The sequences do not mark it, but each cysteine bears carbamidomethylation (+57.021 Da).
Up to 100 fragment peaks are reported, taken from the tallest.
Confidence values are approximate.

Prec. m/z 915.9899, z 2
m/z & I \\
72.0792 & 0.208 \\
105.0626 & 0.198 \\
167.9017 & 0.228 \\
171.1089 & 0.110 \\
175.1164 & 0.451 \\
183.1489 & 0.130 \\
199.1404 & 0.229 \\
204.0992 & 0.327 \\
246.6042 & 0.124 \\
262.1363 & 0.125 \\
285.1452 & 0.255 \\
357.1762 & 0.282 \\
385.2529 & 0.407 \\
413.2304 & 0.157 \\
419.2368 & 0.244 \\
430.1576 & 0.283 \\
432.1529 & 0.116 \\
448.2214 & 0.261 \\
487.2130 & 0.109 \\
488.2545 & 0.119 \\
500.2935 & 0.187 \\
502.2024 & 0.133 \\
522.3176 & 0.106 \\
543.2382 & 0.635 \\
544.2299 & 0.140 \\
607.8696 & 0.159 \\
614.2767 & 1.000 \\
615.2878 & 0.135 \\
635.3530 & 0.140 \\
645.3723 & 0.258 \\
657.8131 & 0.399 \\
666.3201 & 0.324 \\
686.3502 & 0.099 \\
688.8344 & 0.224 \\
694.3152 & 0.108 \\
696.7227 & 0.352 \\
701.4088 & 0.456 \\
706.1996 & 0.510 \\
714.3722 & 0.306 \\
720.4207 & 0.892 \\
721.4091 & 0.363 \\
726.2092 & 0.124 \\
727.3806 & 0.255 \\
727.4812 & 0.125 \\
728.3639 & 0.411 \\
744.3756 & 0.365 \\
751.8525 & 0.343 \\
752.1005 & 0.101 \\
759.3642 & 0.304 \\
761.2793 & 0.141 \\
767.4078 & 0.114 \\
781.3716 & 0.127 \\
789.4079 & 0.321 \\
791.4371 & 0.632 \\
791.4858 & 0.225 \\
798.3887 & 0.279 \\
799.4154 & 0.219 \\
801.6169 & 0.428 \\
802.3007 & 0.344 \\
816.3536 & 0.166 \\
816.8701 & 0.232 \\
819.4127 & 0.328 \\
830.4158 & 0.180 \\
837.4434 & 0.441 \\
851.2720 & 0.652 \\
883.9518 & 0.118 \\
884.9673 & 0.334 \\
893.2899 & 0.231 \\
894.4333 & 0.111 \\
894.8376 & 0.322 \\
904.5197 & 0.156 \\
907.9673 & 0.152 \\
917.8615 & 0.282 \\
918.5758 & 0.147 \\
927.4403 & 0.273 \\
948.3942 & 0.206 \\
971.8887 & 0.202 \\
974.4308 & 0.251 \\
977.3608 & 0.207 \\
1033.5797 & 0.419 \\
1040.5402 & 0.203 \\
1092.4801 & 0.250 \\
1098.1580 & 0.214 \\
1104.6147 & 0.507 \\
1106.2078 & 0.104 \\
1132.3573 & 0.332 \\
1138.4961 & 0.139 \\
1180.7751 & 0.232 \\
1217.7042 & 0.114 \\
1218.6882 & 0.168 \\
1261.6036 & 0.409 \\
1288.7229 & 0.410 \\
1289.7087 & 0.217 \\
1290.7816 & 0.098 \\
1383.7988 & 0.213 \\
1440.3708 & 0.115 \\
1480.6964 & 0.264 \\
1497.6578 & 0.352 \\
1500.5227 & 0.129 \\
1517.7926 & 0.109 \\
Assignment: [+27.9949]-SAQDIALAELAPTHPIR
Confidence in the match: medium, 65%
Other contenders: S[+27.9949]AQDIALAELAPTHPIR (very low, 20%)
Ions assigned, taking the likeliest candidate:
m/z 175.1164: y1
m/z 357.1762: QDI internal
m/z 385.2529: y3
m/z 430.1576: b4
m/z 522.3176: y4
m/z 543.2382: b5
m/z 614.2767: b6
m/z 701.4088: y13^2
m/z 720.4207: y6
m/z 781.3716: b8-17
m/z 791.4371: y7
m/z 798.3887: b8
m/z 904.5197: y8
m/z 927.4403: b9
m/z 1033.5797: y9
m/z 1040.5402: b10
m/z 1104.6147: y10
m/z 1217.7042: y11
m/z 1288.7229: y12
m/z 1383.7988: y13-18

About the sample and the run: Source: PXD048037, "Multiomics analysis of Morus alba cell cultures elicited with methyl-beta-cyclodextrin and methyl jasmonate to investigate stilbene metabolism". The origin of the sample is Morus alba. The protein sample was treated with trypsin for digestion. Setup: 6550 iFunnel Q-TOF LC/MS, CID.